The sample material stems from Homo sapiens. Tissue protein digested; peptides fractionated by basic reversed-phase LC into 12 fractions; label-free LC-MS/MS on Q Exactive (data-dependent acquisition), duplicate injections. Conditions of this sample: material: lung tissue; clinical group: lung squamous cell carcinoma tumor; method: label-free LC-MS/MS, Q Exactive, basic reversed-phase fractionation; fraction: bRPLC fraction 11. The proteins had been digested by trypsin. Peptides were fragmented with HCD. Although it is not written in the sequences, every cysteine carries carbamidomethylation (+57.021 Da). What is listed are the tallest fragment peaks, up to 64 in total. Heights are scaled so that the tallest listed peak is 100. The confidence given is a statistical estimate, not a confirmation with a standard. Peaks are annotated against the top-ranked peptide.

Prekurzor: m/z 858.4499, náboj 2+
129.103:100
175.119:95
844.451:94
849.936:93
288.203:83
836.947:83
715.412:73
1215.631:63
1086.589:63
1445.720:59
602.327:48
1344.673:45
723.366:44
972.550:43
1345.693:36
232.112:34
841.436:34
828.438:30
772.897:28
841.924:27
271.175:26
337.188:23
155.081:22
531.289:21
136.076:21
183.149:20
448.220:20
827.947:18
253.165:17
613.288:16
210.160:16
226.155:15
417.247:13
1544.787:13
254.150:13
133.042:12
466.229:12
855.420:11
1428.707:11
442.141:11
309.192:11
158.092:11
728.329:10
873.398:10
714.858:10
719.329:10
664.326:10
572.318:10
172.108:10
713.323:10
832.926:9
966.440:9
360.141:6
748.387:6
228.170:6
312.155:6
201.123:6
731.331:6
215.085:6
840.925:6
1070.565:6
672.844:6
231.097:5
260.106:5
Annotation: 175.119 -> y1 +R; 288.203 -> y2 +L; 417.247 -> y3 +E; 531.289 -> y4 +N; 602.327 -> y5 +A; 715.412 -> y6 +L; 844.451 -> y7 +E; 972.550 -> y8 +K; 1086.589 -> y9 +N; 1215.631 -> y10 +E; 1344.673 -> y11 +E; 672.844 -> y11++; 1445.720 -> y12 +T; 723.366 -> y12++; 1544.787 -> y13 +V; 772.897 -> y13++; 172.108 -> b1 +(carb)-K; 271.175 -> b2 +V; 1428.707 -> b12; 714.858 -> b12++; 158.092 -> y1-NH3; 664.326 -> y11-NH3++; 253.165 -> b2-H2O; 254.150 -> b2-NH3; 613.288 -> b5-NH3; 855.420 -> b7-NH3; 849.936 -> p-NH3++; 201.123 -> internal VT; 231.097 -> internal TE; 360.141 -> internal TEE
Candidates:
1. (carb)-KVTEENKELANELR, 99%
Molecular formula: C71H122N22O27
Monoisotopic mass: 1714.8850 Da
Share of listed intensity explained: 61%
Bond coverage: 13 of 13
Protein: Thrombospondin-1 (THBS1, P07996)
Species: Homo sapiens
Precursor neutral mass: 1714.885 Da